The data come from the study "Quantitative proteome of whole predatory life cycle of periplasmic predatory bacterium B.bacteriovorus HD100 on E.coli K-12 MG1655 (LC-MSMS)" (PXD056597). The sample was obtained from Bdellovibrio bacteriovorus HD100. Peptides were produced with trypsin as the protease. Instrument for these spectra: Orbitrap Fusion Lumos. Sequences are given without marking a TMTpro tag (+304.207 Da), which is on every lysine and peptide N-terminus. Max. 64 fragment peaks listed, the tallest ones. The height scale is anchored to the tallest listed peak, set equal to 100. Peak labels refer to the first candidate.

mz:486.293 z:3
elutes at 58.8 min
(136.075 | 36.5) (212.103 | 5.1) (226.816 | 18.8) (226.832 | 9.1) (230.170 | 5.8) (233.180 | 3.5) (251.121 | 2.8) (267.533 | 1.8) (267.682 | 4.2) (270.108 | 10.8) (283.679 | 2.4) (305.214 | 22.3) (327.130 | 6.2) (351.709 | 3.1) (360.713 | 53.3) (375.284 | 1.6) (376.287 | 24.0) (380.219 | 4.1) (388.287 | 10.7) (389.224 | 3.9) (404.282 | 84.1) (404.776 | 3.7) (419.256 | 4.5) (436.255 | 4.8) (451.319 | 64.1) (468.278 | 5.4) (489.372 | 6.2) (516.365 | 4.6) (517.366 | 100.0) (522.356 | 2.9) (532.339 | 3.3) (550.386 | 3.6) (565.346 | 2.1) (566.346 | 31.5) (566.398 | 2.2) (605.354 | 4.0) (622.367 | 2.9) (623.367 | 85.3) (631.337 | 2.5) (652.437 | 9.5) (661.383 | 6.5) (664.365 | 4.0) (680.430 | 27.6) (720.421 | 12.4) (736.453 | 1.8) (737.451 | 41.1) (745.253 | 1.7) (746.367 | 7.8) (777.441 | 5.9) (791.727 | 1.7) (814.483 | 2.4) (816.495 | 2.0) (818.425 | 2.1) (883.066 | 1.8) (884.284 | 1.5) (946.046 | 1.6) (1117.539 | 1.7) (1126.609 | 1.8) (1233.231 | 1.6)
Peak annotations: y1+ at 451.319 | y2+ at 566.346 | y2++ at 283.679 | y3+ at 623.367 | y4+ at 720.421 | y4++ at 360.713 | y5+ at 777.441 | y5++ at 389.224 | b1+ at 404.282 | b2+ at 517.366 | b3+ at 680.430 | b4+ at 737.451 | y3-H2O+ at 605.354 | y4-H2O++ at 351.709 | y5-H2O++ at 380.219 | b5-H2O+ at 816.495 | a1+ at 376.287 | a2+ at 489.372 | a3+ at 652.437 | GPG internal at 212.103 | PGD internal at 270.108 | GPGD internal at 327.130 | imm(Y) at 136.075 | tag ion at 305.214
Putative peptide: VLYGPGDK
Est. probability: 0.99
PTMs: only the fixed ones; Elemental formula: C55[13C]14H111N11[15N]4O18; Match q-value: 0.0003; Taxon: Bdellovibrio bacteriovorus; Neutral mass: 1455.857 Da; Residues whose order the peaks leave open: none